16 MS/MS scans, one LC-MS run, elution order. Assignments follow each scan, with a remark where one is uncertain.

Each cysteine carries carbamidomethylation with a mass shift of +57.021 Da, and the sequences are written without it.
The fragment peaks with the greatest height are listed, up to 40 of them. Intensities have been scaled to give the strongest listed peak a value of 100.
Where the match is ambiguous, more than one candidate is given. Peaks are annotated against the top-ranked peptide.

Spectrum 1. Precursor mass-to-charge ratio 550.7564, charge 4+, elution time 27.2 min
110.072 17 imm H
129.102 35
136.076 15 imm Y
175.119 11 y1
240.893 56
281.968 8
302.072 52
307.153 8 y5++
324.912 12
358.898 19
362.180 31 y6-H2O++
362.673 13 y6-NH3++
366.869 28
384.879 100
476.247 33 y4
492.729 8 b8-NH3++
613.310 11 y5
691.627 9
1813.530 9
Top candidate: KSHRDDVYVEDDQHDSVR (prob. 0.60)

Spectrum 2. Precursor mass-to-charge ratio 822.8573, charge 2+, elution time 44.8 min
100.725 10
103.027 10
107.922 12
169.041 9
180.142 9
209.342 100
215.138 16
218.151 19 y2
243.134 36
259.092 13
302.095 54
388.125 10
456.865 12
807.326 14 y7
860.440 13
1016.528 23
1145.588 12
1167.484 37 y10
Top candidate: VGSAYTQMEDTDEAK (prob. 0.60)

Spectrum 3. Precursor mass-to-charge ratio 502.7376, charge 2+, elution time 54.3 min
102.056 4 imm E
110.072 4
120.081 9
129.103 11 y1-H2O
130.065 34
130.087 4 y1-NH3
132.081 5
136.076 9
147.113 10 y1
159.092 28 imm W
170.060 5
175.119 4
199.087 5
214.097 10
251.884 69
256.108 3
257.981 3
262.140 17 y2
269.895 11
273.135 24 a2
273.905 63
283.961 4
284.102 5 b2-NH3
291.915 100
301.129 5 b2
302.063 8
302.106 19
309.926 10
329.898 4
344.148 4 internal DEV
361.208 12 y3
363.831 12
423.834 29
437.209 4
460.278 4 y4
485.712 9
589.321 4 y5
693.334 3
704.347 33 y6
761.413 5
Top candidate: NWDEVVDK (prob. 0.99)
Modified residues: none; Intensity explained: 27%

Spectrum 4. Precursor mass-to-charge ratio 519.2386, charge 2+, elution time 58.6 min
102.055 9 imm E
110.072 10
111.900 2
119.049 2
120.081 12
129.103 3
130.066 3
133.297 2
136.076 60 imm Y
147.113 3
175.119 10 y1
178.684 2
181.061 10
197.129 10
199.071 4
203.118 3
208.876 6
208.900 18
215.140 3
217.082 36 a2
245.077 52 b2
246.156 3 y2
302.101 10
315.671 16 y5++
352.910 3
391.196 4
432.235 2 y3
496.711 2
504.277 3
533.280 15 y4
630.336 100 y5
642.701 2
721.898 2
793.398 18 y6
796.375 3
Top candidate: DEYPTWAR (prob. 0.99)
Modified residues: none; Intensity explained: 73%

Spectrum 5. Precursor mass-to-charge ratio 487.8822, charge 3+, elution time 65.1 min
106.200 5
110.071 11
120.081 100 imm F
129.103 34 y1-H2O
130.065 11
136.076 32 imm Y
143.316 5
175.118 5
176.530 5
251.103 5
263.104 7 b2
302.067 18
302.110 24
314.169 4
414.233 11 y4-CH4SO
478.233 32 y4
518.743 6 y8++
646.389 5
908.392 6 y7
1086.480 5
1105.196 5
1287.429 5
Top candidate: FDYKDWEPM[+15.9949]SK (prob. 0.90)
Modified residues: oxidation on M9; Intensity explained: 67%

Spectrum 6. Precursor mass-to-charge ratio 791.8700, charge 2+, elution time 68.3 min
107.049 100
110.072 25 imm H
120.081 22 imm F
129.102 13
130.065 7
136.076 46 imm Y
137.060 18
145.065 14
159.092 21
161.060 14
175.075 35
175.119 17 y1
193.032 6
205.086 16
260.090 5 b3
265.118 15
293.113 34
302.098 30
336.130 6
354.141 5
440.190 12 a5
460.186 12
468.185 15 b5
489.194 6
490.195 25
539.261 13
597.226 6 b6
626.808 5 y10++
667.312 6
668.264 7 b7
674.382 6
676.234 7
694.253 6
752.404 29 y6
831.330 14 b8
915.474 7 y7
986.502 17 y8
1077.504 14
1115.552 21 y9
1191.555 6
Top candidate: GSDAHEAYPFLYGR (prob. 0.99)
Modified residues: none; Intensity explained: 36%

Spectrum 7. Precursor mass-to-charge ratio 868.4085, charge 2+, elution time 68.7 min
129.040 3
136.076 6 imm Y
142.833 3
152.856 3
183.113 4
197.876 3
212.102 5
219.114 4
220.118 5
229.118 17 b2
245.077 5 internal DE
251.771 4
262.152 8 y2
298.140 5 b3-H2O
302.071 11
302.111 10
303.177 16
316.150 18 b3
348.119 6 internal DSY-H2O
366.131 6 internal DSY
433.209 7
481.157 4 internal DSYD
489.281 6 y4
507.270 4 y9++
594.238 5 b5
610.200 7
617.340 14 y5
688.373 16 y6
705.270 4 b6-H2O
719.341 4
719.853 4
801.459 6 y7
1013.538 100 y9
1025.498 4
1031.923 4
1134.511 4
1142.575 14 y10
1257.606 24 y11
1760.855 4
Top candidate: IDSYDEPDLAQNLSR (prob. 0.99)
Modified residues: none; Intensity explained: 71%

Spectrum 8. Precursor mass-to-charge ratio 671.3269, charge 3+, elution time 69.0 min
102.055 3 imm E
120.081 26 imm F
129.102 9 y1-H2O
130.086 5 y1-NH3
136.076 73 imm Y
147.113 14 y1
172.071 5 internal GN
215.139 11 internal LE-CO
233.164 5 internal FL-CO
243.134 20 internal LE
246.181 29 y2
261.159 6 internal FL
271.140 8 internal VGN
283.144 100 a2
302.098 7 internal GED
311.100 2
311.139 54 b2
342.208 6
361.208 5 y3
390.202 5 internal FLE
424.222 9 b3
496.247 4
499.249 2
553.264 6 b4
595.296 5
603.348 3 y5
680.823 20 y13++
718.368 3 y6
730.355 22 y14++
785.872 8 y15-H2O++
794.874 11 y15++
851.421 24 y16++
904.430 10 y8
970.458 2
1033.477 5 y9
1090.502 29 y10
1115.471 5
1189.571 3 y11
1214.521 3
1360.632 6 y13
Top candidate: YFLEVGNVGEGEDNKDVK (prob. 0.99)
Modified residues: none; Intensity explained: 95%

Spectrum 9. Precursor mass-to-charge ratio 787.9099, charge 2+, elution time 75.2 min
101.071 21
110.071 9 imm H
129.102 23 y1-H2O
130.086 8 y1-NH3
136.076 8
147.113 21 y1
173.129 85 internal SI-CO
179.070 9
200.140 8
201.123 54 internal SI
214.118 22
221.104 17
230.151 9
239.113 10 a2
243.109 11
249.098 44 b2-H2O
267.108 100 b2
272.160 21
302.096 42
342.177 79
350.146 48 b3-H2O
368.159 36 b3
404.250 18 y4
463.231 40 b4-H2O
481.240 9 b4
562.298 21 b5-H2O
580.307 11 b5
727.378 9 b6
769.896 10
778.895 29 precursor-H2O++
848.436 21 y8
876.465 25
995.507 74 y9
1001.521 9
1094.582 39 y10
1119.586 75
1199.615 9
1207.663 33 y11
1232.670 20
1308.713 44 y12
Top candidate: EHTLVFEDSISGIK (prob. 0.99)
Modified residues: none; Intensity explained: 67%
Probable co-eluting peptide: VNQIGSVTESIEAVK [z=2] - 214.118: b2, 342.177: b3, 876.465: y8, 1119.586: y11, 1232.670: y12

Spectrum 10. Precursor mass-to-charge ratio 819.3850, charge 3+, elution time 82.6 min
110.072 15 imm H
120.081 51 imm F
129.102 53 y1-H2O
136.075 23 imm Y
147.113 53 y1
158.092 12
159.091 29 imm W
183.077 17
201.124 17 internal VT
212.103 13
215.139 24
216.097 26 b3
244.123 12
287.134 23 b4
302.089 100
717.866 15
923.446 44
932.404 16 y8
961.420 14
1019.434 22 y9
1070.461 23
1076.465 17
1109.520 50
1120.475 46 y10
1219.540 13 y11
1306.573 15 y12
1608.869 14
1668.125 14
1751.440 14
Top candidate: SGAAVLNDHWVSVTSGSEDYSFK (prob. 0.90)
Modified residues: none; Intensity explained: 51%

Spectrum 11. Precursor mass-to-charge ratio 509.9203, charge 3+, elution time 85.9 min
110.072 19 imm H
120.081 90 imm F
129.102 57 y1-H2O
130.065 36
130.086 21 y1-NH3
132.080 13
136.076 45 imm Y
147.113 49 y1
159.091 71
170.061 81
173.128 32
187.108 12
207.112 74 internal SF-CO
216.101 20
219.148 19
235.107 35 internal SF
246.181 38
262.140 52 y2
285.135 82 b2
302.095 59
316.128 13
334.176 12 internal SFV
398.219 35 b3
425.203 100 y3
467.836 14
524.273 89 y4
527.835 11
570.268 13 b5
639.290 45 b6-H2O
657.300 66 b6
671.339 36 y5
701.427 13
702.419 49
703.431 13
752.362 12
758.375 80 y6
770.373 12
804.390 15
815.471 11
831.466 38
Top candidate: FHIGDSLSFVYDK (prob. 0.99)
Modified residues: none; Intensity explained: 63%

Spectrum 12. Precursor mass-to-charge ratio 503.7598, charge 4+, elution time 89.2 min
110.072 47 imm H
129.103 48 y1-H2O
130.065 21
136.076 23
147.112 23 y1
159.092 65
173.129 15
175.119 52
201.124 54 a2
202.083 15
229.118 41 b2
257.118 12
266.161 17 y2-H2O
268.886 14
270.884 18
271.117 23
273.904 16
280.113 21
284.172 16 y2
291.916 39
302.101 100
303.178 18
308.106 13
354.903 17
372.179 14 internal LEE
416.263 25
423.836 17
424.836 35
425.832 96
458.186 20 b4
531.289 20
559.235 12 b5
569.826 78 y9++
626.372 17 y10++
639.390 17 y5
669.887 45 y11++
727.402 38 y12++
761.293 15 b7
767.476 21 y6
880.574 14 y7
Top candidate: VENDTDSLEELKELLHK (prob. 0.99)
Modified residues: none; Intensity explained: 44%

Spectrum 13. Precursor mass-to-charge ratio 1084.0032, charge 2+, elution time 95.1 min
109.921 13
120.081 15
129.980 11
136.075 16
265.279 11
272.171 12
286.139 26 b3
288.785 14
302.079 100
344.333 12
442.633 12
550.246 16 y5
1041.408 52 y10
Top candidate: LGDLSIDVEALGESSMSNSDK (prob. 0.60)

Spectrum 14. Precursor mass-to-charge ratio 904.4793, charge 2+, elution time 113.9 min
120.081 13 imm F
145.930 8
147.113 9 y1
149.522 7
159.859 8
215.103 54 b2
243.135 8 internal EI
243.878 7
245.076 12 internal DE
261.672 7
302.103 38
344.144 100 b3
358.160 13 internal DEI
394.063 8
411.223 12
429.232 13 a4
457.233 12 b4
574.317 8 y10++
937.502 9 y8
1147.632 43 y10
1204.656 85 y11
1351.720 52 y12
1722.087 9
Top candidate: VDEIFGPINESLFSIK (prob. 0.90)
Modified residues: none; Intensity explained: 81%

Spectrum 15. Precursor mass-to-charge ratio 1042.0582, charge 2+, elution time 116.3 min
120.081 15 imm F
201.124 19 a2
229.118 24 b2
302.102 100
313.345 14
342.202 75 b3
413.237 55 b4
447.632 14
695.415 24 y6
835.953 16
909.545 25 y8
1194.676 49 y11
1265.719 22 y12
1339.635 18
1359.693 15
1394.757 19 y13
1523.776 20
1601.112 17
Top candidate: DILAFEEAGEVTIANHLLK (prob. 0.90)
Modified residues: none; Intensity explained: 60%

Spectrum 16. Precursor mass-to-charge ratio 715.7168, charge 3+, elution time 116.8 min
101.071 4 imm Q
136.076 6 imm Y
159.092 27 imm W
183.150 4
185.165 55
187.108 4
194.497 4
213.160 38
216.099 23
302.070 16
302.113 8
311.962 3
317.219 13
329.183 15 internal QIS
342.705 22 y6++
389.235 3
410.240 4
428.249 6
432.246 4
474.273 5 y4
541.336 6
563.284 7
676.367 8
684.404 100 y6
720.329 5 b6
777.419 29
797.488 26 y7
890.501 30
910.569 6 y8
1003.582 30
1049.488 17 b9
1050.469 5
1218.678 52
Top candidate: YGNKEQISEWLIPLLEGR (prob. 0.90)
Modified residues: none; Intensity explained: 40%

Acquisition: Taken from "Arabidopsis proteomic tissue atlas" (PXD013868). Sample source (organism): Arabidopsis thaliana. Recorded for this sample: strain: Columbia-0; genotype: wild type. Peptides were produced with trypsin as the protease. The peptide ions were fragmented by HCD; the mass spectrometer was Q Exactive HF.